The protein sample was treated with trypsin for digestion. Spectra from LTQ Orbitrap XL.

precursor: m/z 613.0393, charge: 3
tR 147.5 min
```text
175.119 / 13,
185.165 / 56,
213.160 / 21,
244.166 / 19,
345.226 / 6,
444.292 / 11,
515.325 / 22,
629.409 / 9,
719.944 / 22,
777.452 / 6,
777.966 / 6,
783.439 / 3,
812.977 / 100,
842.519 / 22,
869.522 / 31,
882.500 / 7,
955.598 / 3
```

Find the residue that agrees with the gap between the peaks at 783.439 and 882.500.
For a gap of 99.061, the match is valine (V), with residue mass 99.068.

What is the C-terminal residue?
Arginine, written R.

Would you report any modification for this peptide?
None to report.

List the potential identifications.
{"VLADDRLVIGGVNLVKR": "99%"}

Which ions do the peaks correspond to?
y1 at 175.12; y5 at 629.41; y8 at 842.52; y9 at 955.60; y13(2+) at 719.94; y14(2+) at 777.45; y15(2+) at 812.98; y16(2+) at 869.52; b2 at 213.16; b7 at 783.44; b8 at 882.50; a2 at 185.17

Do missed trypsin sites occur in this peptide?
Missed after R6 and K16; count 2.